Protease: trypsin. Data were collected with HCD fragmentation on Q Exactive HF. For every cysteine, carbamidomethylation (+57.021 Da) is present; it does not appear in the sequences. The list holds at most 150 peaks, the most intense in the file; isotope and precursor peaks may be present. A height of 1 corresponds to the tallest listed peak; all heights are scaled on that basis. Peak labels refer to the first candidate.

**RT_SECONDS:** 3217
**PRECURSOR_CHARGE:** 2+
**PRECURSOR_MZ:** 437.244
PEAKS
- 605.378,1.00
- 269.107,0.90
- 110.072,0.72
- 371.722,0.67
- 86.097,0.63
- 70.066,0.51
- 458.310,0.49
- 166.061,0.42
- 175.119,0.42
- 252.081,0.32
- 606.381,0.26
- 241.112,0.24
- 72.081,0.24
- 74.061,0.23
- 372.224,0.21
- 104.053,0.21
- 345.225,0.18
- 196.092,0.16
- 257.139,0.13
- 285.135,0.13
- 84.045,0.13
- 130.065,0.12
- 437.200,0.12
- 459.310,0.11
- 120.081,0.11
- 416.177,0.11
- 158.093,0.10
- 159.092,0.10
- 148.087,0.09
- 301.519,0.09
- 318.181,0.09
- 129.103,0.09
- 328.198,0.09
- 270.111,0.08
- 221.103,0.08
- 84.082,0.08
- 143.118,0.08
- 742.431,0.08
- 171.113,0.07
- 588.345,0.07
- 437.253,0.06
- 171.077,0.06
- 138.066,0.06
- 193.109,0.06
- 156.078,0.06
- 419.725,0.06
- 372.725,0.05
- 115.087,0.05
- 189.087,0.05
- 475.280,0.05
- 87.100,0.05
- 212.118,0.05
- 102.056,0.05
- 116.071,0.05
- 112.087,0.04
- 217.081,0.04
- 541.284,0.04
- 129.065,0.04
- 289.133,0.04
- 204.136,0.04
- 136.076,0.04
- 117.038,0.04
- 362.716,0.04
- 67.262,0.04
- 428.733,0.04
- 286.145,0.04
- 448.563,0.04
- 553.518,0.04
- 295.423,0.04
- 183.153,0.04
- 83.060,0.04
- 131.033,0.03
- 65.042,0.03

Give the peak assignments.
y1 at 175.119, y3 at 345.225, y4 at 458.310, y5 at 605.378, y6 at 742.431, y6++ at 371.722, b2 at 269.107, b3 at 416.177, y1-NH3 at 158.093, y3-NH3 at 328.198, a2 at 241.112, precursor-NH3++ at 428.733, internal LG-CO at 143.118, internal LG at 171.113, internal HF-CO at 257.139, internal HF at 285.135, internal FLG at 318.181, L/I immonium at 86.097, M immonium at 104.053, H immonium at 110.072, R-NH3 immonium at 112.087, F immonium at 120.081, L/I immonium isotope at 87.100, b2 isotope at 270.111, y6++ isotope at 372.224, y6++ 2nd isotope at 372.725, y4 isotope at 459.310, y5 isotope at 606.381

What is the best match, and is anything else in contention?
MHFLGLR
Estimated probability: 0.98